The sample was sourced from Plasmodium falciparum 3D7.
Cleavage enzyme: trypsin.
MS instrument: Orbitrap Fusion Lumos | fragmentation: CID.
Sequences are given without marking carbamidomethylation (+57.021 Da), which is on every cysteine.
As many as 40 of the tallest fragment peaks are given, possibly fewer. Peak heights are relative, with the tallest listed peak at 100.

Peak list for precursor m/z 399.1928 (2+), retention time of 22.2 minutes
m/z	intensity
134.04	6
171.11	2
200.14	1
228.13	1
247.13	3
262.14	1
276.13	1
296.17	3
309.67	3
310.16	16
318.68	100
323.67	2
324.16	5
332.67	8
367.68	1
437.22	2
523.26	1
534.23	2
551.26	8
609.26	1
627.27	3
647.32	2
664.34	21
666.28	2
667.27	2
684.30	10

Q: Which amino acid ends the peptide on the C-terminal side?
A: Residue: aspartate (D).

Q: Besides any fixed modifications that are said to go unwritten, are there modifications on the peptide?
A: Nope.

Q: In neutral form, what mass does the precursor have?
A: 796.371 Da, i.e. (m/z − 1.00728) × 2.

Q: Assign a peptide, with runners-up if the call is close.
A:
* LGEHNID (confidence 0.99)

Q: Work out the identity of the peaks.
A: 134.04 = y1+, 247.13 = y2+, 627.27 = y5+, 684.30 = y6+, 171.11 = b2+, 437.22 = b4+, 551.26 = b5+, 276.13 = b5++, 664.34 = b6+, 332.67 = b6++, 609.26 = y5-H2O+, 666.28 = y6-H2O+, 667.27 = y6-NH3+, 534.23 = b5-NH3+, 647.32 = b6-NH3+, 323.67 = b6-H2O++, 324.16 = b6-NH3++, 523.26 = a5+

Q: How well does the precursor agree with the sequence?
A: The deviation from the calculated m/z of 399.1930 is -0.6 ppm.

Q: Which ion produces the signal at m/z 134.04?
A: The identity of the m/z 134.04 peak is y1+: the last residue (D), charge 1+.

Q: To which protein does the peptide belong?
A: Trypsin (P00761, Sus scrofa), residues 58 to 64.